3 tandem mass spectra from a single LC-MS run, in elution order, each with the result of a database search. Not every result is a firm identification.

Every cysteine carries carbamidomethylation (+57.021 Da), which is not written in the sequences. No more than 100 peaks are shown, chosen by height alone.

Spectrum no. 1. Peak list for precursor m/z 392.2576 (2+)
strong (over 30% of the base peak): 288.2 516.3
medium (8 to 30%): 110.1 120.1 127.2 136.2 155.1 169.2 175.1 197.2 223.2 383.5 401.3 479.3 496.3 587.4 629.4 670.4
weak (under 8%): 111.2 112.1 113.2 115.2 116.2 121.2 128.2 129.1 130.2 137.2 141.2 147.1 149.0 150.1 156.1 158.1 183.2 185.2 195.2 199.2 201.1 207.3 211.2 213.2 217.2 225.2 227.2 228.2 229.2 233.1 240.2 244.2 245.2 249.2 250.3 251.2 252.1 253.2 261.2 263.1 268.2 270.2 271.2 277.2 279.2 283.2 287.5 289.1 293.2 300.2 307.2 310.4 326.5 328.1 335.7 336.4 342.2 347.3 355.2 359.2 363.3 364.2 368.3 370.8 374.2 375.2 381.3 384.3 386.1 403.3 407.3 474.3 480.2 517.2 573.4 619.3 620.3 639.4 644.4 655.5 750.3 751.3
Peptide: S[Dehydrated]VTILIR
Confidence: fair, 75%
Alternative assignments: SVT[Dehydrated]ILIR [speculative, 10%]
Assigned peaks, taking the likeliest candidate:
mz,ion
141.2,a2
158.1,y1-17
169.2,b2
175.1,y1
270.2,b3
271.2,y2-17
288.2,y2
355.2,a4
383.5,precursor-18^2
384.3,y3-17
401.3,y3
496.3,b5

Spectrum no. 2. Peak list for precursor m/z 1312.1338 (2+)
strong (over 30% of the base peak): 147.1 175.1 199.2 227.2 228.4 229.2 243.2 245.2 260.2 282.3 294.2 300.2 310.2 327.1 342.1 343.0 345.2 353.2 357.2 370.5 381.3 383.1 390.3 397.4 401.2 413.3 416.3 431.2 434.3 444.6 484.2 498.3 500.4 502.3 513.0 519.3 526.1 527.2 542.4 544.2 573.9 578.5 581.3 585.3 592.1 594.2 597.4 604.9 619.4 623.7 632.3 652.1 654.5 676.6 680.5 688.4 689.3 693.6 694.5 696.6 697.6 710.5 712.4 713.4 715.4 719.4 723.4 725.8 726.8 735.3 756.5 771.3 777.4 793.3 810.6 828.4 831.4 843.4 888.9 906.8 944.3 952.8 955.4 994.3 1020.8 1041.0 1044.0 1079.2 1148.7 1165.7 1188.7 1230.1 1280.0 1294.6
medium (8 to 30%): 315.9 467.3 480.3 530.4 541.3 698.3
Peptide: unassigned

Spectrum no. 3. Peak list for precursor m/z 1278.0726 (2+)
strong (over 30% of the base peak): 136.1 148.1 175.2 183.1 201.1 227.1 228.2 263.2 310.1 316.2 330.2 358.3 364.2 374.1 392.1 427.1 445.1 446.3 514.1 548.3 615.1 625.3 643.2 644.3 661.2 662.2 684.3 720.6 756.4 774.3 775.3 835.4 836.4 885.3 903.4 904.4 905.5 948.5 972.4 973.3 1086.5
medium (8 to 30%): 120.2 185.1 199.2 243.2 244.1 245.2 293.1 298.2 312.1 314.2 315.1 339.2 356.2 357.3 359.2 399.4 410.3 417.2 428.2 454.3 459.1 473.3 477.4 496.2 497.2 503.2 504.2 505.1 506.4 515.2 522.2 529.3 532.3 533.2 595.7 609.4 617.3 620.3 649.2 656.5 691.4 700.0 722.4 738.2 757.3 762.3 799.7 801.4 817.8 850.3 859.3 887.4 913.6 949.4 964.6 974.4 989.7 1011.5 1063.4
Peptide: [Acetyl]-ASDESELESLLDATAYEALLEDE
Confidence: good, 90%
Assigned peaks:
mz,ion
136.1,immonium Y
148.1,y1
183.1,b2-18
201.1,b2
263.2,y2
316.2,b3
392.1,y3
417.2,a4
427.1,b4-18
445.1,b4
504.2,a5
505.1,y4
532.3,b5
643.2,b6-18
644.3,b6-18+i
661.2,b6
662.2,b6+i
774.3,b7
903.4,b8
904.4,b8+i
972.4,b9-18
973.3,b9-18+i

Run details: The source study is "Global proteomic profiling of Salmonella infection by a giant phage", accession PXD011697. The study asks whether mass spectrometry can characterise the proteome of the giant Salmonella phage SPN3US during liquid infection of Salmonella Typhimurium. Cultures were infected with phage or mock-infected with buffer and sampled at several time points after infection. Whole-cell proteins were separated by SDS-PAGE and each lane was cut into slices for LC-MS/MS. The digesting enzyme was trypsin. The mass spectrometer was Orbitrap Fusion Lumos. Expect fragment mass errors of up to 0.5 m/z.